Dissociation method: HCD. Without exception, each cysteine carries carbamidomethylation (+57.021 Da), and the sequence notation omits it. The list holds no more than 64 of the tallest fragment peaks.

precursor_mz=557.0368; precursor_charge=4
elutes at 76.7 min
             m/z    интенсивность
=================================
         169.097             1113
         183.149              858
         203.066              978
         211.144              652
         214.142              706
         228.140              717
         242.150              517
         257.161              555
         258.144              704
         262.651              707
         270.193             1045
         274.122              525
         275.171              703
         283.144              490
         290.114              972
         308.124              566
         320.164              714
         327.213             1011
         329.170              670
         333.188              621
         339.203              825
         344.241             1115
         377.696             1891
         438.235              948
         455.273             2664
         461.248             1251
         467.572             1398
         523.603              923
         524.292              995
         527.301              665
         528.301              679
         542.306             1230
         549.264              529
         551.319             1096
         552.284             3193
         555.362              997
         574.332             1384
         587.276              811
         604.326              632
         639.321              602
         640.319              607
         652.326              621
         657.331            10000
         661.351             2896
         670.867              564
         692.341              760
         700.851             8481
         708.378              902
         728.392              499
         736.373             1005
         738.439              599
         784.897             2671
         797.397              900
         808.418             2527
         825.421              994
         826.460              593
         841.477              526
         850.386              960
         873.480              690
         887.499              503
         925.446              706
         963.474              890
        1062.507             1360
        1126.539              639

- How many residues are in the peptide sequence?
  19 residues.

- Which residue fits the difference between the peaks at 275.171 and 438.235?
  Peak-to-peak difference 163.064; matches tyrosine (Y), residue mass 163.063.

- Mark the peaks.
  169.097 int PA; 183.149 int PL-CO; 203.066 int SD; 211.144 int PL; 228.140 b(4)^2; 242.150 int LQ; 257.161 y(2)-H2O; 258.144 y(2)-NH3; 262.651 b(5)-H2O^2; 270.193 b(2); 275.171 y(2); 320.164 b(6)-H2O^2; 327.213 b(3); 329.170 b(6)^2; 339.203 int PLQ; 377.696 b(7)^2; 438.235 y(3); 455.273 b(4); 467.572 y(11)^3; 523.603 y(13)^3; 524.292 b(5)-H2O; 542.306 b(5); 551.319 y(4); 587.276 y(9)-NH3^2; 639.321 b(6)-H2O; 652.326 y(10)^2; 657.331 b(6); 692.341 y(11)-NH3^2; 700.851 y(11)^2; 736.373 y(12)^2; 784.897 y(13)^2; 825.421 b(8); 925.446 y(7); 1062.507 y(8)

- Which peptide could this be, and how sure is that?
  1. RLGQSDPAPLQHQMDIYQK (confident)

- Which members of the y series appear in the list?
  y2, y3, y4, y7, y8, y10, y11, y12 and y13.

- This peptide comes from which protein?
  Transketolase (TKT, P29401), residues 186 to 204.